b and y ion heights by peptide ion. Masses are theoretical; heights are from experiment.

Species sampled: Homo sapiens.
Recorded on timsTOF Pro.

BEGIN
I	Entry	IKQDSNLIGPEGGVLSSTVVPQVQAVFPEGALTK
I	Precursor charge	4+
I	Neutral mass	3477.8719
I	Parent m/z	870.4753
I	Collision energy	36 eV
| Product m/z | rel. int. | Annotation |
| --- | --- | --- |
| 248.160 | 71 | y2 |
| 370.245 | 43 | b3 |
| 456.761 | 55 | b8++ |
| 489.303 | 100 | y5 |
| 572.304 | 97 | b5 |
| 580.819 | 37 | y11++ |
| 618.346 | 39 | y6 |
| 626.830 | 66 | b12++ |
| 655.341 | 66 | b13++ |
| 686.347 | 32 | b6 |
| 704.875 | 65 | b14++ |
| 715.398 | 91 | y7 |
| 742.909 | 64 | y14++ |
| 761.417 | 49 | b15++ |
| 792.443 | 72 | y15++ |
| 799.431 | 70 | b7 |
| 804.933 | 65 | b16++ |
| 862.467 | 67 | y8 |
| 892.501 | 8 | y17++ |
| 898.973 | 75 | b18++ |
| 912.515 | 25 | b8 |
| 948.507 | 57 | b19++ |
| 961.535 | 41 | y9 |
| 998.042 | 66 | b20++ |
| 1032.572 | 19 | y10 |
| 1160.631 | 58 | y11 |
| 1195.632 | 18 | b11 |
| 1259.679 | 9 | b25++ |
| 1259.699 | 33 | y12 |
| 1382.748 | 39 | b27++ |
END

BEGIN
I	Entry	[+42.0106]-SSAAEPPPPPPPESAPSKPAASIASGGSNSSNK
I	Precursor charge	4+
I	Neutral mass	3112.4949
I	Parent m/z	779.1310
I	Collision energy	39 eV
| Product m/z | rel. int. | Annotation |
| --- | --- | --- |
| 261.156 | 100 | y2 |
| 288.119 | 92 | b3 |
| 359.156 | 68 | b4 |
| 419.188 | 45 | y9++ |
| 488.199 | 28 | b5 |
| 585.251 | 35 | b6 |
| 674.329 | 53 | y15++ |
| 693.316 | 29 | y7 |
| 750.338 | 39 | y8 |
| 837.370 | 47 | y9 |
| 908.407 | 25 | y10 |
| 1021.491 | 30 | y11 |
| 1022.501 | 36 | y22++ |
| 1071.027 | 33 | y23++ |
| 1108.523 | 28 | y12 |
| 1168.080 | 7 | y25++ |
END

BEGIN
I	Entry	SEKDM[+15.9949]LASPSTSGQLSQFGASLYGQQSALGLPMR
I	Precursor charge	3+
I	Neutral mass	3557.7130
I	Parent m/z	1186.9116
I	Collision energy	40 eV
| Product m/z | rel. int. | Annotation |
| --- | --- | --- |
| 403.212 | 80 | y3 |
| 460.204 | 62 | b4 |
| 516.296 | 58 | y4 |
| 573.318 | 61 | y5 |
| 686.402 | 35 | y6 |
| 720.323 | 56 | b6 |
| 757.439 | 57 | y7 |
| 760.898 | 84 | y14++ |
| 774.864 | 95 | b15++ |
| 791.360 | 17 | b7 |
| 844.471 | 33 | y8 |
| 878.392 | 65 | b8 |
| 972.530 | 50 | y9 |
| 975.445 | 39 | b9 |
| 1157.609 | 17 | y11 |
| 1163.525 | 53 | b11 |
| 1201.563 | 51 | b23++ |
| 1358.132 | 43 | b26++ |
| 1384.687 | 19 | y27++ |
| 1493.709 | 61 | b29++ |
| 1522.219 | 52 | b30++ |
| 1578.761 | 100 | b31++ |
END

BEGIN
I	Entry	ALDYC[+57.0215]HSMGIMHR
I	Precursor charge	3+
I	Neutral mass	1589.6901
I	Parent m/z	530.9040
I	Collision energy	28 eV
| Product m/z | rel. int. | Annotation |
| --- | --- | --- |
| 312.178 | 53 | y2 |
| 443.218 | 40 | y3 |
| 484.731 | 31 | y8++ |
| 556.302 | 39 | y4 |
| 564.747 | 63 | y9++ |
| 613.324 | 44 | y5 |
| 646.278 | 36 | y10++ |
| 703.792 | 100 | y11++ |
| 744.364 | 45 | y6 |
| 760.334 | 91 | y12++ |
| 831.396 | 61 | y7 |
| 968.455 | 13 | y8 |
| 1128.486 | 18 | y9 |
END

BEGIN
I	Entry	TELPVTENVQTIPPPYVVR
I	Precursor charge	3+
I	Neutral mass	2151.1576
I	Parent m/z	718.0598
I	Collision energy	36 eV
| Product m/z | rel. int. | Annotation |
| --- | --- | --- |
| 365.716 | 80 | y6++ |
| 633.372 | 25 | y5 |
| 641.350 | 63 | b6 |
| 730.425 | 33 | y6 |
| 827.477 | 100 | y7 |
| 940.561 | 12 | y8 |
END

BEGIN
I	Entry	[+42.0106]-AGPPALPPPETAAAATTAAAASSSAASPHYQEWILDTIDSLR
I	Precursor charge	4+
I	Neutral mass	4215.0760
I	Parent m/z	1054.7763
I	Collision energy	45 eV
| Product m/z | rel. int. | Annotation |
| --- | --- | --- |
| 268.129 | 72 | b3 |
| 365.182 | 40 | b4 |
| 436.219 | 100 | b5 |
| 549.303 | 59 | b6 |
| 704.394 | 62 | y6 |
| 826.420 | 45 | y13++ |
| 1145.061 | 23 | y20++ |
| 1431.699 | 54 | y27++ |
END

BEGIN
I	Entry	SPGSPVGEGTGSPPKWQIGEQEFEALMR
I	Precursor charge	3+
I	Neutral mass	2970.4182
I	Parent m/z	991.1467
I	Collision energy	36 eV
| Product m/z | rel. int. | Annotation |
| --- | --- | --- |
| 329.146 | 44 | b4 |
| 426.198 | 94 | b5 |
| 525.267 | 36 | b6 |
| 582.288 | 73 | b7 |
| 619.323 | 74 | y5 |
| 711.331 | 39 | b8 |
| 869.400 | 37 | b10 |
| 881.942 | 50 | b18++ |
| 882.941 | 64 | y14++ |
| 895.434 | 64 | y7 |
| 974.974 | 53 | b20++ |
| 979.993 | 8 | y16++ |
| 1013.453 | 40 | b12 |
| 1023.493 | 51 | y8 |
| 1023.509 | 76 | y17++ |
| 1110.506 | 37 | b13 |
| 1195.576 | 74 | y21++ |
| 1209.557 | 100 | y10 |
| 1224.087 | 34 | y22++ |
| 1322.641 | 35 | y11 |
| 1365.663 | 54 | y25++ |
| 1636.779 | 40 | y13 |
END

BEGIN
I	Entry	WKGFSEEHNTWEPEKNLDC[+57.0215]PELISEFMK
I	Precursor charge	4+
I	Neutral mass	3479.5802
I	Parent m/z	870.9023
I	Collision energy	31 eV
| Product m/z | rel. int. | Annotation |
| --- | --- | --- |
| 315.182 | 71 | b2 |
| 501.227 | 77 | b8++ |
| 547.284 | 56 | y9++ |
| 627.299 | 72 | y10++ |
| 641.296 | 47 | y5 |
| 735.346 | 74 | b6 |
| 741.354 | 41 | y12++ |
| 754.380 | 19 | y6 |
| 766.334 | 63 | b12++ |
| 862.423 | 57 | y14++ |
| 867.464 | 36 | y7 |
| 879.381 | 100 | b14++ |
| 943.429 | 40 | b15++ |
| 975.471 | 37 | y16++ |
| 1000.450 | 37 | b16++ |
| 1001.448 | 38 | b8 |
| 1039.992 | 73 | y17++ |
| 1114.506 | 33 | b18++ |
| 1253.590 | 37 | y10 |
END

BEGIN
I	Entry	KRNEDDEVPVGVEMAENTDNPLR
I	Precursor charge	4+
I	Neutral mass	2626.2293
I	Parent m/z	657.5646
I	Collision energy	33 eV
| Product m/z | rel. int. | Annotation |
| --- | --- | --- |
| 250.153 | 16 | y4++ |
| 288.203 | 16 | y2 |
| 358.190 | 22 | y6++ |
| 385.256 | 12 | y3 |
| 444.196 | 21 | b7++ |
| 479.733 | 29 | y8++ |
| 493.731 | 15 | b8++ |
| 499.299 | 100 | y4 |
| 515.252 | 8 | y9++ |
| 528.289 | 15 | b4 |
| 542.257 | 12 | b9++ |
| 614.326 | 30 | y5 |
| 620.302 | 12 | b11++ |
| 643.316 | 10 | b5 |
| 669.836 | 9 | b12++ |
| 715.373 | 17 | y6 |
| 734.357 | 19 | b13++ |
| 758.343 | 18 | b6 |
| 799.878 | 14 | b14++ |
| 821.399 | 8 | y15++ |
| 829.416 | 21 | y7 |
| 887.385 | 6 | b7 |
| 899.917 | 11 | b16++ |
| 956.939 | 18 | b17++ |
| 958.459 | 16 | y8 |
| 986.454 | 15 | b8 |
| 1029.496 | 10 | y9 |
| 1083.506 | 2 | b9 |
END

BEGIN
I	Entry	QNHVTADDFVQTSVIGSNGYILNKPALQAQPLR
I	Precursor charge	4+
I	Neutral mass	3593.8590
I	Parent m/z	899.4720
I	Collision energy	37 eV
| Product m/z | rel. int. | Annotation |
| --- | --- | --- |
| 380.168 | 35 | b3 |
| 385.256 | 51 | y3 |
| 441.191 | 71 | b8++ |
| 479.236 | 44 | b4 |
| 513.314 | 23 | y4 |
| 514.725 | 54 | b9++ |
| 561.343 | 19 | y10++ |
| 564.259 | 100 | b10++ |
| 584.352 | 23 | y5 |
| 628.289 | 42 | b11++ |
| 674.907 | 32 | y12++ |
| 678.813 | 58 | b12++ |
| 712.410 | 29 | y6 |
| 722.329 | 44 | b13++ |
| 731.449 | 51 | y13++ |
| 771.863 | 40 | b14++ |
| 812.980 | 21 | y14++ |
| 825.494 | 24 | y7 |
| 841.491 | 27 | y15++ |
| 881.375 | 51 | b8 |
| 898.513 | 39 | y16++ |
| 942.029 | 35 | y17++ |
| 970.539 | 66 | y18++ |
| 993.584 | 58 | y9 |
| 1027.081 | 32 | y19++ |
| 1028.443 | 34 | b9 |
| 1076.615 | 99 | y20++ |
| 1120.131 | 23 | y21++ |
| 1121.679 | 32 | y10 |
| 1127.512 | 32 | b10 |
| 1170.655 | 44 | y22++ |
| 1234.685 | 33 | y23++ |
| 1235.722 | 19 | y11 |
| 1255.570 | 15 | b11 |
END

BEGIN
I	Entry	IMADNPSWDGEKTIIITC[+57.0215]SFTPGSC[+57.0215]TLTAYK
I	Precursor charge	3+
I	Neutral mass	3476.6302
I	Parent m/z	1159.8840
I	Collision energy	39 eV
| Product m/z | rel. int. | Annotation |
| --- | --- | --- |
| 310.176 | 58 | y2 |
| 381.213 | 53 | y3 |
| 431.196 | 57 | b4 |
| 482.261 | 30 | y4 |
| 545.239 | 46 | b5 |
| 599.792 | 98 | y11++ |
| 642.292 | 33 | b6 |
| 696.393 | 31 | y6 |
| 779.864 | 45 | b14++ |
| 796.858 | 48 | y14++ |
| 836.406 | 82 | b15++ |
| 892.948 | 57 | b16++ |
| 915.403 | 36 | b8 |
| 943.455 | 54 | y8 |
| 1000.477 | 61 | y9 |
| 1023.487 | 67 | b18++ |
| 1067.003 | 46 | b19++ |
| 1097.530 | 100 | y10 |
| 1191.061 | 65 | b21++ |
| 1198.577 | 54 | y11 |
| 1418.680 | 44 | y25++ |
| 1549.219 | 54 | b28++ |
| 1592.708 | 50 | y14 |
END

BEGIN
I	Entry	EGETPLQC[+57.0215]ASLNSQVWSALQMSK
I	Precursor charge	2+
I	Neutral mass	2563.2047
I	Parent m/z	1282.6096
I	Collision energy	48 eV
| Product m/z | rel. int. | Annotation |
| --- | --- | --- |
| 417.162 | 76 | b4 |
| 606.328 | 91 | y5 |
| 677.365 | 44 | y6 |
| 915.388 | 84 | b8 |
| 950.476 | 100 | y8 |
| 1378.678 | 32 | y12 |
END

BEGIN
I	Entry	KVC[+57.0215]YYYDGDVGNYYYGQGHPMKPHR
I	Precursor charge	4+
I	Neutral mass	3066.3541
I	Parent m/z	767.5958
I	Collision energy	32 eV
| Product m/z | rel. int. | Annotation |
| --- | --- | --- |
| 388.201 | 34 | b3 |
| 409.231 | 95 | y3 |
| 439.199 | 53 | b6++ |
| 480.253 | 84 | y8++ |
| 525.224 | 66 | b8++ |
| 551.265 | 24 | b4 |
| 572.793 | 22 | y10++ |
| 582.737 | 91 | b9++ |
| 632.271 | 100 | b10++ |
| 654.325 | 78 | y11++ |
| 668.366 | 47 | y5 |
| 714.328 | 48 | b5 |
| 717.803 | 59 | b12++ |
| 735.857 | 61 | y12++ |
| 765.419 | 35 | y6 |
| 799.335 | 32 | b13++ |
| 817.388 | 73 | y13++ |
| 874.410 | 71 | y14++ |
| 877.391 | 36 | b6 |
| 902.478 | 26 | y7 |
| 902.920 | 57 | y15++ |
| 952.455 | 93 | y16++ |
| 959.499 | 42 | y8 |
| 992.418 | 16 | b7 |
| 1038.479 | 68 | y18++ |
| 1049.440 | 8 | b8 |
| 1095.992 | 35 | y19++ |
| 1144.579 | 32 | y10 |
| 1164.467 | 84 | b9 |
| 1320.557 | 36 | b11 |
| 1434.599 | 47 | b12 |
END

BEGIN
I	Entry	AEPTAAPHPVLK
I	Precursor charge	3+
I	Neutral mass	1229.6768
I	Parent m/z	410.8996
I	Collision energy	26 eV
| Product m/z | rel. int. | Annotation |
| --- | --- | --- |
| 260.197 | 64 | y2 |
| 297.192 | 75 | y5++ |
| 359.265 | 36 | y3 |
| 381.237 | 100 | y7++ |
| 416.756 | 71 | y8++ |
| 456.318 | 38 | y4 |
| 580.327 | 50 | y11++ |
| 593.377 | 47 | y5 |
| 638.314 | 44 | b7 |
| 690.430 | 51 | y6 |
| 761.467 | 80 | y7 |
| 832.504 | 35 | y8 |
| 933.552 | 75 | y9 |
END